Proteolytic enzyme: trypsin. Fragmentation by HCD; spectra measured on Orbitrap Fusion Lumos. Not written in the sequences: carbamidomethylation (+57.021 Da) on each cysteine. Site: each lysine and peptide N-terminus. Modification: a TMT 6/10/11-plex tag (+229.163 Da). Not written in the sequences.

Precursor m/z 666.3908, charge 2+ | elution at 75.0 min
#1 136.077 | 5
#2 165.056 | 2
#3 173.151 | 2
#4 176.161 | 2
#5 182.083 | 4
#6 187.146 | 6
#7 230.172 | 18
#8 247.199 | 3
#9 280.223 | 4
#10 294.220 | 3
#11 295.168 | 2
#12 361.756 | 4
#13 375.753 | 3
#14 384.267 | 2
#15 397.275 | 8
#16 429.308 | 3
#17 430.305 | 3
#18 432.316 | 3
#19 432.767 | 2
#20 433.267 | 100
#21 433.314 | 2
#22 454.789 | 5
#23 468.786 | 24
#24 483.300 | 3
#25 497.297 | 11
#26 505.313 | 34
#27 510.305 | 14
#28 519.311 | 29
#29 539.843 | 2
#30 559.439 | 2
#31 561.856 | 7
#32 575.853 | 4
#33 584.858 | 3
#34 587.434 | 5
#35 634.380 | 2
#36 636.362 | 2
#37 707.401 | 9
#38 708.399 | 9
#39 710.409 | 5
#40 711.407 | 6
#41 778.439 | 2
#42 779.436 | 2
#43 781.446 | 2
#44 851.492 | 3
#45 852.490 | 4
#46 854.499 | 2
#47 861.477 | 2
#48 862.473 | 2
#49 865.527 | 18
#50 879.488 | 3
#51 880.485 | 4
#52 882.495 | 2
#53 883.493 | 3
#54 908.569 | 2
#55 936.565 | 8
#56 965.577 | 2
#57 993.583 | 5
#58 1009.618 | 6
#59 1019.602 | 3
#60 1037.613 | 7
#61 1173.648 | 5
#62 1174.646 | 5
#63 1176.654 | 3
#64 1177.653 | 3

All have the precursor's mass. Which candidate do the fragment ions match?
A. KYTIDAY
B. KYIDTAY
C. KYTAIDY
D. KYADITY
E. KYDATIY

Answer: E, KYDATIY. b and y ions that find a matching peak: 3 for A, 3 for B, 3 for C, 5 for D and 9 for E.

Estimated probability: 95%
Explained peaks: y1 at 182.083, y2 at 295.168, b1 at 587.434, b3 at 865.527, b4 at 936.565, b4 2+ at 468.786, b5 at 1037.613, b5 2+ at 519.311, b6 2+ at 575.853, b5-H2O at 1019.602, b5-H2O 2+ at 510.305, a1 at 559.439, a4 at 908.569, a5 at 1009.618, imm(Y) at 136.077, cleaved tag at 230.172